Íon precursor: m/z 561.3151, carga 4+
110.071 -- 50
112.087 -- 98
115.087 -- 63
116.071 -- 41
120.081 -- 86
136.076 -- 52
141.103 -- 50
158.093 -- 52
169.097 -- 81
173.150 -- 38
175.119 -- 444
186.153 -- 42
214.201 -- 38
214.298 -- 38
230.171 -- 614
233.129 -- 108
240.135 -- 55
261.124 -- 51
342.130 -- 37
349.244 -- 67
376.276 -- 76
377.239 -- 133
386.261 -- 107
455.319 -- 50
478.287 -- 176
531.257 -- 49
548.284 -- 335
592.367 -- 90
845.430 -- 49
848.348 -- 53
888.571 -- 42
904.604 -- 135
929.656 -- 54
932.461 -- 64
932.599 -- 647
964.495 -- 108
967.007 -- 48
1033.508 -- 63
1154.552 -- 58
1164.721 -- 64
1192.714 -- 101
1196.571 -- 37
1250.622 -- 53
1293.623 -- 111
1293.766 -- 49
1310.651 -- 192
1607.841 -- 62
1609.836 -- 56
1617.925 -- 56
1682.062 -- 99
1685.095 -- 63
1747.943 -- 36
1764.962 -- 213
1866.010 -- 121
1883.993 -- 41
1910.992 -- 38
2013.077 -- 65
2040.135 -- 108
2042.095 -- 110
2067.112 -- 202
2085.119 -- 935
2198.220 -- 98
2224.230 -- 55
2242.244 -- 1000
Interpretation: [TMT6plex]-FTPK[TMT6plex]PYTSSARPFER
ID confidence: 0.99
Modified residues: a TMT 6/10/11-plex tag on the N-terminus and a TMT 6/10/11-plex tag on K4
Explained intensity: 59%
Bonds covered: 7 of 14
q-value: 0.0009
Source protein: Tight junction protein 1 (TJP1, Q07157)
Location: 1527-1541
Precursor neutral mass: 2241.231 Da
Residues the ladder does not order: P3-K4, P5-Y6, S8-R11, P12-E14
Ion assignments: 112.087 = imm R-NH3 | 120.081 = imm F | 136.076 = imm Y | 158.093 = y1-NH3 | 175.119 = y1 | 230.171 = whole tag | 349.244 = a1 | 377.239 = b1 | 478.287 = b2 | 531.257 = y4-NH3 | 548.284 = y4 | 845.430 = y7-NH3 | 904.604 = a4 | 932.461 = y8-NH3 | 932.599 = b4 | 1033.508 = y9-NH3 | 1164.721 = a6 | 1192.714 = b6 | 1196.571 = y10-NH3 | 1293.623 = y11-NH3 | 1293.766 = b7 | 1310.651 = y11 | 1747.943 = y13-NH3 | 1764.962 = y13 | 1866.010 = y14 | 2242.244 = p

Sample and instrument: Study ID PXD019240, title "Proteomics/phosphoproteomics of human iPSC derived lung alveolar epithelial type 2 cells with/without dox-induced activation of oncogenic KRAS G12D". The sample derives from Homo sapiens. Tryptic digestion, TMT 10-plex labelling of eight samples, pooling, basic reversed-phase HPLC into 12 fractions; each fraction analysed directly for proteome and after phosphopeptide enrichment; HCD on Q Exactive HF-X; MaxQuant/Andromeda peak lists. Experimental condition: strain: iPSC line with NKX2-1 GFP and SFTPC tdTomato reporters; material: iPSC-derived alveolar epithelial type 2 cells; genotype: doxycycline-inducible KRAS G12D in AAVS1; extract: whole proteome; tmt mix: doxycycline vs vehicle. The digest was prepared with trypsin. Instrument for these spectra: Q Exactive HF-X. Charge deconvolution was applied to those fragments whose charge was readable.